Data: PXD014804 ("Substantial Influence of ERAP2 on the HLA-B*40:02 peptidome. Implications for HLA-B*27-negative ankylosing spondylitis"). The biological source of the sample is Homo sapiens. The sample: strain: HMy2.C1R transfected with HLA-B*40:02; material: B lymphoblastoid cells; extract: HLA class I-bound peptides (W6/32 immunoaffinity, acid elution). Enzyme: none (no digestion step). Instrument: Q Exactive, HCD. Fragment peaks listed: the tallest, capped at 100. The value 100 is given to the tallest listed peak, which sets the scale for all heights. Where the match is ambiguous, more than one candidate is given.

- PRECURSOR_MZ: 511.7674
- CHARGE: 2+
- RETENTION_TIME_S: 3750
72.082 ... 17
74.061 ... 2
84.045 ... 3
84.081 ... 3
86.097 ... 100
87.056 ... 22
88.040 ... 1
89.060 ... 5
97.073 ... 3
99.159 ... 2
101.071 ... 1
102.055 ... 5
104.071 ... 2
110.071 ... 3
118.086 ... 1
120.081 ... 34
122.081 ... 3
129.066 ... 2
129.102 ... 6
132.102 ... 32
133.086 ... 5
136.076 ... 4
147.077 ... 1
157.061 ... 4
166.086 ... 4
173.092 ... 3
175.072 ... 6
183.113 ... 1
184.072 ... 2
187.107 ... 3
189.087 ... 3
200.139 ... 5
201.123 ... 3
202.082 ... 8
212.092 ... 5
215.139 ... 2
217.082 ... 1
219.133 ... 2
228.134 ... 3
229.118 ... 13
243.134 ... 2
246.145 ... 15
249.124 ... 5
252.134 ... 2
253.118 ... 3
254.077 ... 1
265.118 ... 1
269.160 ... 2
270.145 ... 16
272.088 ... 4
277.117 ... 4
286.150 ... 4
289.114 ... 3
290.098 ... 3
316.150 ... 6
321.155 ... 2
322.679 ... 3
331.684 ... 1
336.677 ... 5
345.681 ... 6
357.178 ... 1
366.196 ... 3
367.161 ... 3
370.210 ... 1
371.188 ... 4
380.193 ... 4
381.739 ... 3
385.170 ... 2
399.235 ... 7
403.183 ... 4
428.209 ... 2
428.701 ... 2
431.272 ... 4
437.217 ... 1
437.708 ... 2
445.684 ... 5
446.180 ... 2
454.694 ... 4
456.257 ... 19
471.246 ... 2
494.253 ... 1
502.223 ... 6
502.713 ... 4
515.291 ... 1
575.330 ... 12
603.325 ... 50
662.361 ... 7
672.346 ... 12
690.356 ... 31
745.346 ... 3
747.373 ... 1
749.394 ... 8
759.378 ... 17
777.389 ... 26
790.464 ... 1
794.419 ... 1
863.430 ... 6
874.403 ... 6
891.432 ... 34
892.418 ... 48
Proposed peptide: RELGFSSNL (prob. 99%)
Molecular formula: C44H71N13O15
Calculated monoisotopic mass: 1021.5193 Da
Explained intensity: 67%
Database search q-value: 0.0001
Source protein: Selenoprotein F (SELENOF, O60613)
Protein's organism: Homo sapiens
Neutral mass: 1021.520 Da
Peaks accounted for:
mz,ion
84.045,imm(E-H2O)
86.097,imm(L/I)
87.056,imm(N)
102.055,imm(E)
120.081,imm(F)
132.102,y1
147.077,internal SS-CO
157.061,internal SS-H2O
175.072,internal SS
184.072,internal SN-H2O
202.082,internal SN
215.139,internal EL-CO
228.134,y2-H2O
229.118,y2-NH3
243.134,internal EL
246.145,y2
286.150,b2
289.114,internal SSN
316.150,y3-NH3
336.677,b6-H2O 2+
345.681,b6 2+
380.193,b7-H2O 2+
399.235,b3
403.183,y4-NH3
437.217,b8-H2O 2+
437.708,b8-NH3 2+
456.257,b4
575.330,a5
603.325,b5
662.361,a6
672.346,b6-H2O
690.356,b6
749.394,a7
759.378,b7-H2O
777.389,b7
874.403,b8-NH3
891.432,b8